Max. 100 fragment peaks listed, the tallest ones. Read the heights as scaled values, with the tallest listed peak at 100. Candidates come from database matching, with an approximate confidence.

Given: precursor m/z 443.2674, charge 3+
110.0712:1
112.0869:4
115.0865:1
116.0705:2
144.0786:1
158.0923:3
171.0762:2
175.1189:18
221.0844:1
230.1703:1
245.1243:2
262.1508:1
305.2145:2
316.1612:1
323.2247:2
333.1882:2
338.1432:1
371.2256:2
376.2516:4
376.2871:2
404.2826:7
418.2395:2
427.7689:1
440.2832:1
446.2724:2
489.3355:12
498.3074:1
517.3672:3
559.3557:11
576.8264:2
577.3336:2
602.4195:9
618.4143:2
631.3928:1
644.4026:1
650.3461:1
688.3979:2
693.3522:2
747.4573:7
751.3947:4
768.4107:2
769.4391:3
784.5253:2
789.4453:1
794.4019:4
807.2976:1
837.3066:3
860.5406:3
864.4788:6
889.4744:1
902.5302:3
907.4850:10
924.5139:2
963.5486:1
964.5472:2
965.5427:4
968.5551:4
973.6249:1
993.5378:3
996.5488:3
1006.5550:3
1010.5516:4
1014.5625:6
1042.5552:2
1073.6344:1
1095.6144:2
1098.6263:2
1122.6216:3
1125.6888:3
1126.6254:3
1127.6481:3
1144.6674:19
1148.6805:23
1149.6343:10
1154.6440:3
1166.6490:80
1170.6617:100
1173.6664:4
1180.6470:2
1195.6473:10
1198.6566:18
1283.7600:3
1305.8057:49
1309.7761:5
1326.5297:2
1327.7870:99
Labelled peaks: 1327.79 -> precursor, 175.12 -> y1, 559.36 -> y5, 907.49 -> y8-NH3, 404.28 -> b1, 112.09 -> imm R-NH3, 794.40 -> y7-NH3, 769.44 -> b4, 517.37 -> b2, 158.09 -> y1-NH3, 446.27 -> y4, 693.35 -> y6-NH3, 305.21 -> tag ion, 245.12 -> y2-NH3, 618.41 -> b3, 333.19 -> y3, 924.51 -> y8, 376.29 -> a1, 316.16 -> y3-NH3, 262.15 -> y2
Candidates: {"(tmtpro)-VLTEIIASR, carrying a sodium ion in place of a proton (+21.982 Da) at an undetermined site": "40%", "another sequence or form": "60%"}

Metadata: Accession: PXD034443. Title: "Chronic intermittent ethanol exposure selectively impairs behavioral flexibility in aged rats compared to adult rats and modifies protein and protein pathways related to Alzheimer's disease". Species: Rattus norvegicus. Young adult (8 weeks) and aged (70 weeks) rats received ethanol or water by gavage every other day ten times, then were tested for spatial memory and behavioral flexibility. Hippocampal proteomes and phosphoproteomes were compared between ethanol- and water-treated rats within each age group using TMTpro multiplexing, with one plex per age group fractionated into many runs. Recorded for this sample: material: hippocampus; time: aged (70 weeks old at start); tmt mix: ethanol gavage and water gavage rats; fraction: 13. Proteins were subjected to digestion with trypsin. Instrument for these spectra: Q Exactive HF.